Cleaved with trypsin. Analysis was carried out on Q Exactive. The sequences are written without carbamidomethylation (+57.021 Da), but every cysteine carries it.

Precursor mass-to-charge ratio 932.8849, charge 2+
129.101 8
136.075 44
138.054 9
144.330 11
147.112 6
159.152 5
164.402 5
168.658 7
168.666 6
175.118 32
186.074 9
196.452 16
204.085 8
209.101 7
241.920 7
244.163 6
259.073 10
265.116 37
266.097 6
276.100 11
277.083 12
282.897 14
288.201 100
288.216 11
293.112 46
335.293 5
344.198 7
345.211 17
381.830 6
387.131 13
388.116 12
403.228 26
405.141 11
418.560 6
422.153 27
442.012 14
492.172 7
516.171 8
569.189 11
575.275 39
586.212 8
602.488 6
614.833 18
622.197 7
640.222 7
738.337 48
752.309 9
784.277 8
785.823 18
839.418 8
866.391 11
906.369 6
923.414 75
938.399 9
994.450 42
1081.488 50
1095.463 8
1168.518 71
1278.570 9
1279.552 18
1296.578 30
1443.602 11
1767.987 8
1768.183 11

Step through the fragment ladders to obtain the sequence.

The precursor ion (m/z 932.8849, charge 2+) has a neutral mass of 1863.755 Da.

We read the y series from the C-terminus, starting from water plus a proton (19.018):
y1 175.118: +156.100 = R
y2 288.201: +113.083 = L/I
y3 403.228: +115.027 = D
y5 575.275: +172.047 = a gap that could be D + G
y6 738.337: +163.062 = Y
y7 866.391: +128.054 = Q
y8 923.414: +57.023 = G
y9 994.450: +71.036 = A
y10 1081.488: +87.038 = S
y11 1168.518: +87.030 = S
y12 1296.578: +128.060 = Q
y13 1443.602: +147.024 = M(+15.99)
Last y ion to MH+: 421.16 = an unassigned stretch

Starting from a proton (1.007), the b series reads from the N-terminus:
b2 293.112: +292.105 = a gap that could be E + Y
b3 422.153: +129.041 = E
b4 569.189: +147.036 = M(+15.99)
b6 784.277: +215.088 = a gap that could be N + T, or Q + S

That gives <292.105>EM(ox)QSSAGQY<172.047>DLR; these steps do not settle the rest. Leu and Ile weigh the same, so both are written L.

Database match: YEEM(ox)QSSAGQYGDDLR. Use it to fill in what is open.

292.105: YE, 292.106 by calculation
172.047: GD, 172.048 by calculation
Total: 1863.758 Da calculated, 1863.755 Da from the precursor.

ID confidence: 99%
Assignments: 136.075 is Imm-Y | 175.118 is y1 | 259.073 is internal EM(ox)-H2O | 265.116 is a2 | 276.100 is internal M(ox)Q | 277.083 is internal EM(ox) | 288.201 is y2 | 293.112 is b2 | 387.131 is internal EM(ox)Q-H2O | 403.228 is y3 | 405.141 is internal EM(ox)Q | 422.153 is b3 | 492.172 is internal EM(ox)QS | 569.189 is b4 | 575.275 is y5 | 738.337 is y6 | 784.277 is b6 | 866.391 is y7 | 923.414 is y8 | 994.450 is y9 | 1081.488 is y10 | 1168.518 is y11 | 1278.570 is y12-H2O | 1279.552 is y12-NH3 | 1296.578 is y12 | 1443.602 is y13